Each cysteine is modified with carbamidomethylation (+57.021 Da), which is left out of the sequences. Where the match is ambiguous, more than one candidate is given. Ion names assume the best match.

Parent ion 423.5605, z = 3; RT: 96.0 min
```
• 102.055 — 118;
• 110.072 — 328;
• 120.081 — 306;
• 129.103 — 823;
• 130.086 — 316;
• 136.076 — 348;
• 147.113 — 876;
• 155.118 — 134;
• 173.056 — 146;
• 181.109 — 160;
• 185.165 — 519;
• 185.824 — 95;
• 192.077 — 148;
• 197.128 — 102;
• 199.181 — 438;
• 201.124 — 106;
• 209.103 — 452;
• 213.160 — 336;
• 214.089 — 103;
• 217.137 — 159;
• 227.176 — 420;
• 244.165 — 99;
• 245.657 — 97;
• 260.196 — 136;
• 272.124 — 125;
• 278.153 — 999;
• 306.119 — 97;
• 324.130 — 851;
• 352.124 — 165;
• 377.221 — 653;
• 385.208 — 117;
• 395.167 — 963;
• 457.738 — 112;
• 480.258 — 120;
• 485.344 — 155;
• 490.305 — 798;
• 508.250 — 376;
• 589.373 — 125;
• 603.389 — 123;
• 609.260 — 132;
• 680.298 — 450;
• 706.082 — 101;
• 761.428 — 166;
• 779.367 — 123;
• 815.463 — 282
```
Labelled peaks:
110.072,Imm-H
129.103,y1-H2O
130.086,y1-NH3
147.113,y1
173.056,internal-GD
181.109,a2
185.165,internal-VL-CO
209.103,b2
213.160,internal-VL
245.657,y4^2+
272.124,internal-GDV
278.153,y2
306.119,b3-H2O
324.130,b3
377.221,y3
385.208,internal-IGDV
395.167,b4
480.258,a5
490.305,y4
508.250,b5
589.373,y5
680.298,b7
761.428,y7
779.367,b8
Peptide matches:
- AHDAIGDVLVMK: very high, 98%
Modifications: none; Elemental formula: C55H93N15O17S; Theoretical neutral mass: 1267.6595 Da; Matched intensity: 73%; Bonds covered: 9 of 11; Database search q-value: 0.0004; Order not shown by the fragments: A1-H2, G6-D7

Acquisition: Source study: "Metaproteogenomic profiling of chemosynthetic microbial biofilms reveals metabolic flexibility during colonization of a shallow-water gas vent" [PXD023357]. Experimental condition: organism: microbial mat metagenome (Epsilon- and Gammaproteobacteria); material: filamentous microbial biofilm; setting: shallow-water marine gas vent, about 3 m depth; extract: total protein, Laemmli buffer and urea, in-gel trypsin digest; method: label-free nanoLC-MS/MS, C18, Q Exactive HF, data-dependent acquisition. Proteolysis: trypsin.